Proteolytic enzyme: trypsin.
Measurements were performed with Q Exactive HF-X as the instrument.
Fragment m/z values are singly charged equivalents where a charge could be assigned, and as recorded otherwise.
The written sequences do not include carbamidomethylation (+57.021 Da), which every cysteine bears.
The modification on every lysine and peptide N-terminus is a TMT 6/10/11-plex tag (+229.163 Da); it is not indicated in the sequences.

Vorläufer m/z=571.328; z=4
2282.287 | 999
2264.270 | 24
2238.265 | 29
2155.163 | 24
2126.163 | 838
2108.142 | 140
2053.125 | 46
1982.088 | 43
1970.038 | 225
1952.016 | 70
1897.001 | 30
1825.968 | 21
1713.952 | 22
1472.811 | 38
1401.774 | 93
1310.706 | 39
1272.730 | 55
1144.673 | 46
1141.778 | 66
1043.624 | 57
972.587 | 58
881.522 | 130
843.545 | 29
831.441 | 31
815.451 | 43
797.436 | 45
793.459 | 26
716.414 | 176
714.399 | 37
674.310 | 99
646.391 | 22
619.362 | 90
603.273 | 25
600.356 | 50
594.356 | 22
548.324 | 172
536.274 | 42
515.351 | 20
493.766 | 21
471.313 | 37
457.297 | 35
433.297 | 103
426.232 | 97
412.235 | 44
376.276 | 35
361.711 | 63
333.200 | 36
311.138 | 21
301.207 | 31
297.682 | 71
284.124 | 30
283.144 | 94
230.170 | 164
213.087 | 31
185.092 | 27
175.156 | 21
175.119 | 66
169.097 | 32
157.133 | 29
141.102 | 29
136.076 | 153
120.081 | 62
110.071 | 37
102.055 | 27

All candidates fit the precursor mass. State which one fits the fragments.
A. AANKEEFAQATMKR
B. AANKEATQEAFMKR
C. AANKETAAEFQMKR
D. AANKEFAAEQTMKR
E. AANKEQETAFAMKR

Choice B, AANKEATQEAFMKR. Matches among the b and y ions: 7 for A, 12 for B, 8 for C, 7 for D and 9 for E.

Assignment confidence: 0.99
Fragment matches: 102.06 (Imm-E), 120.08 (Imm-F), 175.12 (y1), 230.17 (cleaved tag), 301.21 (b1), 515.35 (y2-NH3), 646.39 (y3-NH3), 793.46 (y4-NH3), 843.55 (b4), 881.52 (y5), 972.59 (b5), 1043.62 (b6), 1144.67 (b7), 1272.73 (b8), 1310.71 (y9), 1401.77 (b9), 1472.81 (b10), 1982.09 (y13), 2282.29 (prec)